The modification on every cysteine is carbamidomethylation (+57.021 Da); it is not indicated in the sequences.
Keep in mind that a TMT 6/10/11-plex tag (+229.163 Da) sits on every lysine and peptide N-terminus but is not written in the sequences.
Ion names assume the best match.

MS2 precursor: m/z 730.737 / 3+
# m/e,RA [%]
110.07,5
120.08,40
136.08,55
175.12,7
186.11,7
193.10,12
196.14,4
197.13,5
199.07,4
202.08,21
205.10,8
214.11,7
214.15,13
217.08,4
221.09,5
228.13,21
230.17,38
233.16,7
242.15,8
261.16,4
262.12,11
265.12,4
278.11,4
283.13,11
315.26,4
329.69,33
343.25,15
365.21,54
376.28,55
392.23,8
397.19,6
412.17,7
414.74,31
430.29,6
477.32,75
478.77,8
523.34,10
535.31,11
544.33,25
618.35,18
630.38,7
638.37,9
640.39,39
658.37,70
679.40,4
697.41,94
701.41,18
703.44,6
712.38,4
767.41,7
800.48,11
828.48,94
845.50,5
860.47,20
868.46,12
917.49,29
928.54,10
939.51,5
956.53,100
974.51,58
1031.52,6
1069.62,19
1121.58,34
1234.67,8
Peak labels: y1 +K 376.28, y2 +T 477.32, y3 +Y 640.39, y4 +G 697.41, y5 +Y 860.47, y6 +G 917.49, y7 +G 974.51, y8 +F 1121.58, y9 +I 1234.67, b1 +I 343.25, b2 +S 430.29, b3 +N 544.33, b4 +N 658.37, b6 +AV 828.48, b7 +Q 956.53, b8 +I 1069.62, y4-H2O 679.40, b5-NH3 712.38, b7-NH3 939.51, a1 315.26, a4 630.38, a6 800.48, a7 928.54, internal-GY-CO 193.10, internal-FG 205.10, internal-QI-CO 214.15, internal-GY 221.09, internal-VQ 228.13, internal-IF-CO 233.16, internal-QI 242.15, internal-IF 261.16, internal-FGG 262.12, internal-YT 265.12, internal-GGY 278.11, F immonium 120.08, Y immonium 136.08, whole tag 230.17
Candidates:
1. ISNNAVQIFGGYGYTK (high, 99%)
Mods: only the fixed ones; Chemical formula: C95[13C]8H158N22[15N]2O28; Calculated mass: 2189.1886 Da; Intensity explained: 76%; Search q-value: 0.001; Measured neutral mass: 2189.189 Da; Order not shown by the fragments: A5-V6

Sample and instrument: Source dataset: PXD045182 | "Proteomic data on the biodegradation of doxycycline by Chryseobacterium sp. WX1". The sample analysed here came from Chryseobacterium sp. P567. Sample conditions: strain: WX1; material: cells; time: 24 h; medium: doxycycline degradation medium. Enzyme: trypsin. These are HCD spectra acquired on Orbitrap Exploris 480.